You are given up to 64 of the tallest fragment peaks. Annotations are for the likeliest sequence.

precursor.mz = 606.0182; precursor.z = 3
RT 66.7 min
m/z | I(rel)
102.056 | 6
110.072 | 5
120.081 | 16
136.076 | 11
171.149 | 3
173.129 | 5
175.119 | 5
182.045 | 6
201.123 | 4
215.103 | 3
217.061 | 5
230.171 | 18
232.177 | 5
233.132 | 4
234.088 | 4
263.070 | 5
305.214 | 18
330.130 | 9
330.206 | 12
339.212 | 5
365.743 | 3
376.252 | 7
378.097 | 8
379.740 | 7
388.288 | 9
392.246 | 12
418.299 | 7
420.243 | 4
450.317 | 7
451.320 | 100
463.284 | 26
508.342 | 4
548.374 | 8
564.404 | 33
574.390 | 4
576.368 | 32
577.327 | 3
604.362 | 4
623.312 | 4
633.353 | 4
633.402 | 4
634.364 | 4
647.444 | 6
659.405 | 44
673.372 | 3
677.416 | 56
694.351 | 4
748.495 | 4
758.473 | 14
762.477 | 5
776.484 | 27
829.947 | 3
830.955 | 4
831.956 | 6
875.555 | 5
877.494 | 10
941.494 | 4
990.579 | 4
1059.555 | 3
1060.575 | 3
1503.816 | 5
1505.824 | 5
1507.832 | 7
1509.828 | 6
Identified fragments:
451.320 y1 +K[TMTpro]
564.404 y2 +I
941.494 y5 +DDM[Oxidation]
392.246 b1 +[TMTpro]-S
463.284 b2 +A
576.368 b3 +L
677.416 b4 +T
776.484 b5 +V
875.555 b6 +V
990.579 b7 +D
647.444 y3-64
877.494 y5-64
659.405 b4-18
758.473 b5-18
548.374 a3
173.129 internal-TV-28
201.123 internal-TV
215.103 internal-VD
263.070 internal-DM[Oxidation]
330.130 internal-VDD
378.097 internal-DDM[Oxidation]
305.214 whole tag
Top candidate: [TMTpro]-SALTVVDDM[Oxidation]IK[TMTpro]
How sure: near certain, 99%
Other possibilities: none found
PTMs: a TMTpro tag on the N-terminus, oxidation on M9 and a TMTpro tag on K11
Error: +1.0 ppm
Share of listed intensity explained: 64%
Backbone bonds with an ion: 9 of 10
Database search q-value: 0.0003
Neutral mass: 1815.033 Da

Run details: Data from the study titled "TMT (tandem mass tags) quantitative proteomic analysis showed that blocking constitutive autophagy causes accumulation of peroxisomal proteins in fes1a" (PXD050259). The sample material stems from Arabidopsis thaliana. The sample: material: seedlings; medium: MS solid medium. The proteins had been digested by trypsin. Instrument used: Q Exactive HF. Fragmentation used: HCD.